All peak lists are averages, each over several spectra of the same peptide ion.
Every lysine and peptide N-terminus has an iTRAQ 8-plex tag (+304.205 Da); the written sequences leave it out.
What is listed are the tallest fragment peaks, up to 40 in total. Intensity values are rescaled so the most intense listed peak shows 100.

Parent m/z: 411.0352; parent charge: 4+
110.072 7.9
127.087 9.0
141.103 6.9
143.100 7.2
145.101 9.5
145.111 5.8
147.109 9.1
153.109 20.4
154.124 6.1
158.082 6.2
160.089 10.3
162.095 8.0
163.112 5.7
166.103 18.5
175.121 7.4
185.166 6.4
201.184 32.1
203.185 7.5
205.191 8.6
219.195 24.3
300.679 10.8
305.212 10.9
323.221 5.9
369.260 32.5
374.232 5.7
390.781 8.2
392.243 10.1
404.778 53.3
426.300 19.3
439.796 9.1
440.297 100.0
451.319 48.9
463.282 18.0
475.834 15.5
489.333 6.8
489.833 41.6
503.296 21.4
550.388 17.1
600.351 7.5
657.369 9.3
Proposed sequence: KAAVLVK
ID confidence: 99%
Modifications: only the fixed ones
Formula: C55[13C]21H137N18[15N]3O17
Monoisotopic mass: 1640.1117 Da
Matched intensity: 45%
Bonds covered: 6 of 6
Organism: Escherichia coli
Assigned peaks:
110.072 7.9 <?>
127.087 9.0 <?>
141.103 6.9 <?>
143.100 7.2 <?>
145.101 9.5 <?>
145.111 5.8 <?>
147.109 9.1 <?>
153.109 20.4 <?>
154.124 6.1 <?>
158.082 6.2 <?>
160.089 10.3 <?>
162.095 8.0 <?>
163.112 5.7 <?>
166.103 18.5 <?>
175.121 7.4 <?>
185.166 6.4 <?>
201.184 32.1 <?>
203.185 7.5 <?>
205.191 8.6 <?>
219.195 24.3 <?>
300.679 10.8 <?>
305.212 10.9 <tag ion>
323.221 5.9 <?>
369.260 32.5 <b1^2>
374.232 5.7 <?>
390.781 8.2 <?>
392.243 10.1 <?>
404.778 53.3 <b2^2>
426.300 19.3 <?>
439.796 9.1 <?>
440.297 100.0 <b3^2>
451.319 48.9 <y1>
463.282 18.0 <?>
475.834 15.5 <?>
489.333 6.8 <?>
489.833 41.6 <b4^2>
503.296 21.4 <?>
550.388 17.1 <y2>
600.351 7.5 <?>
657.369 9.3 <?>

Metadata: The sample originates from Escherichia coli. MS2 fragmentation method: HCD.